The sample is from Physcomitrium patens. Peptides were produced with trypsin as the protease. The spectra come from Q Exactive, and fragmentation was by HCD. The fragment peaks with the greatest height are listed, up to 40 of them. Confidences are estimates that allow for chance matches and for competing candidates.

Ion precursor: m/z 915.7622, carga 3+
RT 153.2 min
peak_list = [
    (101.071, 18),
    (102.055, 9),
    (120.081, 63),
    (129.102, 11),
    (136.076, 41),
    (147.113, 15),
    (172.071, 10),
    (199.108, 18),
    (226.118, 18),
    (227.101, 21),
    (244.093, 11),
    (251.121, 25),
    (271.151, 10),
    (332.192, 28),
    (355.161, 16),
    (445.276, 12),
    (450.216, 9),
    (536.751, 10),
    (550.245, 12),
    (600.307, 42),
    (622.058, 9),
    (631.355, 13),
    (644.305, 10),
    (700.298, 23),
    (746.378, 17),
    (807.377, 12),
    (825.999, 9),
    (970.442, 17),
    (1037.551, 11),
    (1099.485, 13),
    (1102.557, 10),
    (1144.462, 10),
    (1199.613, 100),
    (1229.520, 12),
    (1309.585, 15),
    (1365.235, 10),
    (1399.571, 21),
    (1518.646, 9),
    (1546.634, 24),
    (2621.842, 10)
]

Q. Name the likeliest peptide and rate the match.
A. GGRPEFYYEENGFPEQVDWIGQK
Confidence: 0.99
Other candidates: none in contention

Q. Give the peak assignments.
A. y1 = 147.113, y3 = 332.192, y4 = 445.276, y5 = 631.355, y6 = 746.378, y9 = 1102.557, y10 = 1199.613, y10++ = 600.307, b3 = 271.151, b7 = 807.377, b8 = 970.442, b9 = 1099.485, b9++ = 550.245, b12++ = 700.298, y1-H2O = 129.102, internal NG = 172.071, internal PE-CO = 199.108, internal PE = 227.101, internal EN = 244.093, internal PEQ = 355.161, immonium Q = 101.071, immonium E = 102.055, immonium F = 120.081, immonium Y = 136.076

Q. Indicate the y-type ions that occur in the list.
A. y1, y3, y4, y5, y6, y9 and y10.

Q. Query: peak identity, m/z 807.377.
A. m/z 807.377 is due to b7, that is, the first 7 residues (GGRPEFY), charge 1+.